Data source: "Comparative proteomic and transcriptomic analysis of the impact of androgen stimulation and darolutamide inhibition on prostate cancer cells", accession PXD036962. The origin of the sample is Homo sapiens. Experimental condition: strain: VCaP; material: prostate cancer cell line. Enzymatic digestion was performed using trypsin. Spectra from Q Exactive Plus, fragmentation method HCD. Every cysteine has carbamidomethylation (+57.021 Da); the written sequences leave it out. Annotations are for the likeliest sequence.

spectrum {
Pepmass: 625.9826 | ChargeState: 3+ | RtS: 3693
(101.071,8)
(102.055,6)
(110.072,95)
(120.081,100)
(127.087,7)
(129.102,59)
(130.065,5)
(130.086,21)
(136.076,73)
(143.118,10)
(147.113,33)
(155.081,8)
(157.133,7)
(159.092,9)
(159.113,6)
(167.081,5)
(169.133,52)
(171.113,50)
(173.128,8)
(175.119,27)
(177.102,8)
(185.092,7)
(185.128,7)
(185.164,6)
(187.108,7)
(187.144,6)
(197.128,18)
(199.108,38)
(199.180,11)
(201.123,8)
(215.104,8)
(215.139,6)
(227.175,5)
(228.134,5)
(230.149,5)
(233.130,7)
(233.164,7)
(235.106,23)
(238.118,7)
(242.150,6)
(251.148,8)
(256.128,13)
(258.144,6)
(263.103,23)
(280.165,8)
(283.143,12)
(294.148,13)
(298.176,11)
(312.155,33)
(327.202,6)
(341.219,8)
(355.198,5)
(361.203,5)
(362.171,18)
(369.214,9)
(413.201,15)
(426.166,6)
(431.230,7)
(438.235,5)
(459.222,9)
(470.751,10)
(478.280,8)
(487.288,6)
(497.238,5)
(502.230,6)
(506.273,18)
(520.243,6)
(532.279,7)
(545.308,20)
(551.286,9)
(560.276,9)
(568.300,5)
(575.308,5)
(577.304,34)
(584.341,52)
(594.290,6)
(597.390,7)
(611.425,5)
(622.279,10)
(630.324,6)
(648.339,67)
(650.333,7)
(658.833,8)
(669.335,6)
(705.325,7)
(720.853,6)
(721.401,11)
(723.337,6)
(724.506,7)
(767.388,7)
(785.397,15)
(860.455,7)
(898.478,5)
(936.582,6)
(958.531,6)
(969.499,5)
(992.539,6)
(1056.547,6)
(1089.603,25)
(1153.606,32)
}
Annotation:
  110.07 immonium H
  120.08 immonium F
  129.10 y1-H2O
  130.09 y1-NH3
  136.08 immonium Y
  147.11 y1
  157.13 int AL-CO
  167.08 int PS-H2O
  169.13 int PV-CO
  171.11 a2
  185.09 int PS
  185.13 int AL
  187.11 int VD-CO
  197.13 int PV
  199.11 b2
  215.10 int VD
  230.15 y2-CH4SO
  235.11 int DF-CO
  238.12 int PSA-H2O
  251.15 int LH
  256.13 int PSA
  258.14 int SGL
  263.10 int DF
  280.17 b3-H2O
  294.15 y2
  298.18 b3
  312.16 int PVD
  355.20 int PSGL
  362.17 int VDF
  369.21 int PSAL
  413.20 b4
  426.17 int DFY
  459.22 int PVDF
  487.29 y5-CH4SO
  502.23 int PSGLM[Oxidation]
  506.27 int PSALH
  532.28 a5
  545.31 y11-CH4SO++
  551.29 y5
  560.28 b5
  568.30 y11-H2O++
  577.30 y11++
  584.34 y6-CH4SO
  630.32 y6-H2O
  648.34 y6
  658.83 y12++
  705.33 b6-H2O
  721.40 y7-CH4SO
  723.34 b6
  767.39 y7-H2O
  785.40 y7
  898.48 y8
  1056.55 y10
  1089.60 y11-CH4SO
  1153.61 y11
Proposed sequence: TPVDFYPSALHPSGLM[Oxidation]K 99%
Calculated mass: 1874.9237 Da
Mass error: +1.2 ppm
Intensity explained: 78%
Cleavages seen: 12 of 16
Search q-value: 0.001
Source protein: Protein PRRC2B (PRRC2B, Q5JSZ5)
Position in protein: 690-706
Species: Homo sapiens
Neutral mass: 1874.926 Da
Residues the ladder does not order: T1-P2, S8-A9, S13-L15